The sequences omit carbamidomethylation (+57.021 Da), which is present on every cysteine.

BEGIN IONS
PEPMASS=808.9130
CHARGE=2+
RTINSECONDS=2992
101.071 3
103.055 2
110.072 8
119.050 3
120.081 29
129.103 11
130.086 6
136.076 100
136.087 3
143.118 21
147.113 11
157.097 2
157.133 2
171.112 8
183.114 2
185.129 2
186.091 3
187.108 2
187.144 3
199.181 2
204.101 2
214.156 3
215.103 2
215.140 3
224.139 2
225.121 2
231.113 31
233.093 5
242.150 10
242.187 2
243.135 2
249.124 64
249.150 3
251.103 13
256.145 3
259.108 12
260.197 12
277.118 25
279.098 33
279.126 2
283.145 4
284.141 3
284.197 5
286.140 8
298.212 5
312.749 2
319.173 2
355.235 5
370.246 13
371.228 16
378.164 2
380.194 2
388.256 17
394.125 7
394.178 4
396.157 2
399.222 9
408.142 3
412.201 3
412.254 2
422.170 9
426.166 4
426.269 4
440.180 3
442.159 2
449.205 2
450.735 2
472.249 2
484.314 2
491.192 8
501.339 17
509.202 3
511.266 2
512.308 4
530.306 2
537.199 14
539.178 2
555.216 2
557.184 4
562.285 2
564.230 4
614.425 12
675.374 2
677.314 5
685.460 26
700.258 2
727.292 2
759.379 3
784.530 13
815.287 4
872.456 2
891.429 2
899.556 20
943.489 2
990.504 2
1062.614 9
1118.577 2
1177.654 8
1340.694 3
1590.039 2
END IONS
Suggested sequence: EFYDYDVALIQLK
ID confidence: 0.99
Close rivals: none
Calculated mass: 1615.8134 Da | Error: -1.2 ppm | Share of listed intensity explained: 79% | Species: Salmo salar | Neutral mass: 1615.811 Da | Residues the ladder does not order: E1-F2
Peak identities: [(101.071, "imm. Q"), (120.081, "imm. F"), (129.103, "y1-18"), (130.086, "y1-17"), (136.076, "imm. Y"), (143.118, "int(VA-28)"), (147.113, "y1"), (157.133, "int(AL-28)"), (171.112, "int(VA)"), (185.129, "int(AL)"), (187.108, "int(DV-28)"), (214.156, "int(IQ-28)"), (215.103, "int(DV)"), (242.150, "int(IQ)"), (242.187, "y2-18"), (249.124, "a2"), (251.103, "int(YD-28)"), (259.108, "b2-18"), (260.197, "y2"), (277.118, "b2"), (279.098, "int(YD)"), (284.197, "int(VAL)"), (286.140, "int(DVA)"), (298.212, "int(ALI)"), (355.235, "int(LIQ)"), (370.246, "y3-18"), (371.228, "y3-17"), (378.164, "int(YDV)"), (388.256, "y3"), (394.125, "int(DYD)"), (399.222, "int(DVAL)"), (422.170, "b3-18"), (426.166, "int(FYD)"), (426.269, "int(ALIQ)"), (440.180, "b3"), (442.159, "int(YDY)"), (449.205, "int(YDVA)"), (484.314, "y4-17"), (501.339, "y4"), (537.199, "b4-18"), (555.216, "b4"), (557.184, "int(YDYD)"), (614.425, "y5"), (685.460, "y6"), (700.258, "b5-18"), (784.530, "y7"), (815.287, "b6-18"), (899.556, "y8"), (1062.614, "y9"), (1177.654, "y10"), (1340.694, "y11")]

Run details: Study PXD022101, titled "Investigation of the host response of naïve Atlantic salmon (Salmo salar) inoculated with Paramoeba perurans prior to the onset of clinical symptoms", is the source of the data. Sample organism: Salmo salar. Conditions of this sample: material: blood serum. The proteins underwent trypsin digestion. The measurements used Q Exactive as the mass spectrometer and HCD for fragmentation.